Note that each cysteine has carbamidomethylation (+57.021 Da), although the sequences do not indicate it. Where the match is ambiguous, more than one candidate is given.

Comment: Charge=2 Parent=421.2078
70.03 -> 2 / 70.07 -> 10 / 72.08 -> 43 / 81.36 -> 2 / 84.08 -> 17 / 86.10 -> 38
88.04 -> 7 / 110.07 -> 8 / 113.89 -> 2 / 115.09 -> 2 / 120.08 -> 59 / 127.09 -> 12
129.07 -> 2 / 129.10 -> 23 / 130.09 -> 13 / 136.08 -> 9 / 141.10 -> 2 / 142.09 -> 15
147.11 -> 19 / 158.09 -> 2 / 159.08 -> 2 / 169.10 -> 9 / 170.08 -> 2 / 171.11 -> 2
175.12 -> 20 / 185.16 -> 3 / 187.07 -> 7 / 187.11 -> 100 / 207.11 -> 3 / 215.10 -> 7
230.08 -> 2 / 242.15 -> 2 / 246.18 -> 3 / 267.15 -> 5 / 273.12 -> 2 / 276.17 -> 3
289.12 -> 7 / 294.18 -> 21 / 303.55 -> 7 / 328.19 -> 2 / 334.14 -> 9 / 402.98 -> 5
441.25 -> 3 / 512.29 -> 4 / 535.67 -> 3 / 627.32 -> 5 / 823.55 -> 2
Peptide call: DVDAFFK
Confidence in the match: firm
Lower-ranked matches: none
PTMs: none
Elemental formula: C40H56N8O12
Monoisotopic mass: 840.4018 Da
Precursor error: -0.9 ppm
Bonds covered: 5 of 6
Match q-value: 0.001
Stretches of unproven order: D1-V2
Fragment matches:
70.03 -> 2 <none> / 70.07 -> 10 <none> / 72.08 -> 43 <imm V> / 81.36 -> 2 <none> / 84.08 -> 17 <imm K-NH3> / 86.10 -> 38 <none>
88.04 -> 7 <a1+> / 110.07 -> 8 <none> / 113.89 -> 2 <none> / 115.09 -> 2 <none> / 120.08 -> 59 <imm F> / 127.09 -> 12 <none>
129.07 -> 2 <none> / 129.10 -> 23 <y1-H2O+> / 130.09 -> 13 <y1-NH3+> / 136.08 -> 9 <none> / 141.10 -> 2 <none> / 142.09 -> 15 <none>
147.11 -> 19 <y1+> / 158.09 -> 2 <none> / 159.08 -> 2 <int DA-CO> / 169.10 -> 9 <none> / 170.08 -> 2 <none> / 171.11 -> 2 <none>
175.12 -> 20 <none> / 185.16 -> 3 <none> / 187.07 -> 7 <int DA> / 187.11 -> 100 <a2+> / 207.11 -> 3 <none> / 215.10 -> 7 <b2+>
230.08 -> 2 <none> / 242.15 -> 2 <none> / 246.18 -> 3 <none> / 267.15 -> 5 <none> / 273.12 -> 2 <none> / 276.17 -> 3 <y2-H2O+>
289.12 -> 7 <none> / 294.18 -> 21 <y2+> / 303.55 -> 7 <none> / 328.19 -> 2 <none> / 334.14 -> 9 <int DAF> / 402.98 -> 5 <none>
441.25 -> 3 <y3+> / 512.29 -> 4 <y4+> / 535.67 -> 3 <none> / 627.32 -> 5 <y5+> / 823.55 -> 2 <none>

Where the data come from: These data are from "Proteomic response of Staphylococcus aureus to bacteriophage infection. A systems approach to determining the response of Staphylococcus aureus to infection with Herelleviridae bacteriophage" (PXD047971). Sample origin: Staphylococcus aureus. Conditions of this sample: strain: SA191REV (sequence type 239); material: cells; medium: LB. Peptides were produced with trypsin as the protease. MS used: Q Exactive HF.